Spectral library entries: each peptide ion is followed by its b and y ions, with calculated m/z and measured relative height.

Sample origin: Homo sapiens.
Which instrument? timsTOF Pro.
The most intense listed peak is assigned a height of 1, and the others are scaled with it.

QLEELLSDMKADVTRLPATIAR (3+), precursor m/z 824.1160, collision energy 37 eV
1657.905;0.079 y15,1115.099;0.675 y20^2,1050.578;0.193 y19^2,986.056;0.456 y18^2,929.514;1.000 y17^2,872.972;0.886 y16^2,829.456;0.728 y15^2,813.435;0.781 b7,771.943;0.974 y14^2,726.403;0.754 b6,
613.319;0.509 b5,549.343;0.737 y10^2,371.193;0.518 b3,242.150;0.684 b2

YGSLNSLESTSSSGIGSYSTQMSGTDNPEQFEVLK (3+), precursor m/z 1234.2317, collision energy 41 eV
1109.502;0.592 y20^2,1103.573;0.449 y9,1052.490;0.326 b10,1037.475;0.381 y18^2,989.530;0.320 y8,488.308;0.456 y4,359.265;0.497 y3,260.197;1.000 y2

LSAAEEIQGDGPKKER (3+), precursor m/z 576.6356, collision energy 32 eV
1127.617;0.052 y10,1014.533;0.271 y9,886.474;0.448 y8,829.453;0.381 y7,807.908;0.357 y15^2,764.392;0.362 y14^2,728.873;1.000 y13^2,714.426;0.243 y6,693.355;0.595 y12^2,657.404;0.400 y5,
628.833;0.329 y11^2,564.312;0.476 y10^2,507.770;0.224 y9^2,472.240;0.224 b5,443.741;0.043 y8^2,432.257;0.338 y3,415.230;0.367 y7^2,357.716;0.486 y6^2,304.162;0.343 y2

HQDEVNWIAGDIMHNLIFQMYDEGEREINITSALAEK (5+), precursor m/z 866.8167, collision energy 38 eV
1342.665;0.332 y23^2,1336.107;0.484 b22^2,1172.560;0.433 y20^2,1131.542;0.046 b19^2,1099.026;0.346 y19^2,1067.512;0.535 b18^2,1034.996;0.512 y18^2,993.978;0.691 b17^2,969.476;0.650 y17^2,937.436;0.041 b16^2,
909.385;0.424 b7,887.945;0.295 y16^2,880.894;0.249 b15^2,832.477;0.143 y8,830.431;0.230 y15^2,765.910;1.000 y14^2,723.306;0.512 b6,719.393;0.175 y7,618.346;0.364 y6,609.263;0.447 b5,
531.314;0.230 y5,511.738;0.622 b8^2,510.194;0.290 b4,460.277;0.383 y4,455.196;0.447 b7^2,381.152;0.378 b3

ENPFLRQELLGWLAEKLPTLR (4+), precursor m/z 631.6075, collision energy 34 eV
1240.668;0.181 b10,1226.726;0.496 y10,1040.646;0.685 y9,927.562;0.370 y8,856.525;0.378 y7,727.482;0.457 y6,642.377;1.000 y11^2,599.388;0.362 y5,520.827;0.716 y9^2,486.303;0.725 y4,
464.285;0.842 y8^2

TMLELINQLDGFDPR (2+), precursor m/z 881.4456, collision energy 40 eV
1529.796;0.130 y13,1416.712;0.218 y12,1375.693;0.322 b12,1287.669;0.364 y11,1228.624;0.305 b11,1174.585;0.724 y10,1171.603;0.284 b10,1061.501;0.925 y9,1056.576;0.172 b9,947.458;0.385 y8,
943.492;0.418 b8,819.400;0.896 y7,815.433;0.481 b7,706.315;1.000 y6,701.390;0.297 b6,591.289;0.833 y5,588.306;0.887 b5,534.267;0.218 y4,475.222;0.979 b4,387.199;0.536 y3,
346.180;0.648 b3,272.172;0.887 y2,233.095;0.297 b2

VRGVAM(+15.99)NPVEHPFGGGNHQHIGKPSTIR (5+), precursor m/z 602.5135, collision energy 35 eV
871.536;0.384 y8,758.452;0.224 y7,701.430;0.504 y6,573.336;1.000 y5,504.801;0.720 y9^2,483.304;0.696 b5,476.283;0.280 y4,313.198;0.192 b3

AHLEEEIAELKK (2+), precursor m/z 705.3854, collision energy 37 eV
1135.563;0.229 b10,1088.583;0.578 y9,1022.479;0.413 b9,822.399;0.477 b7,709.315;0.963 b6,701.456;0.771 y6,388.292;1.000 y3,275.208;0.734 y2

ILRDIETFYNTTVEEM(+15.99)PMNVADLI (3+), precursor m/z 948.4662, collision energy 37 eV
1467.748;0.297 b12,1366.700;0.263 b11,1356.648;0.292 b23^2,1300.106;0.434 b22^2,1277.575;0.103 y11,1265.652;0.200 b10,1242.593;0.343 b21^2,1207.074;0.383 b20^2,1157.540;0.434 b19^2,1151.609;0.263 b9,
1148.533;0.554 y10,1100.519;0.394 b18^2,1034.998;0.400 b17^2,1019.490;0.394 y9,988.546;0.440 b8,986.472;1.000 b16^2,912.954;0.377 b15^2,872.455;0.646 y8,848.433;0.857 b14^2,841.478;0.303 b7,
783.912;0.406 b13^2,775.402;0.657 y7,740.430;0.314 b6,734.378;0.337 b12^2,683.854;0.829 b11^2,644.361;0.617 y6,633.330;0.520 b10^2,611.388;0.360 b5,576.308;0.611 b9^2,530.318;0.360 y5,
498.303;0.286 b4,494.777;0.394 b8^2,431.250;0.497 y4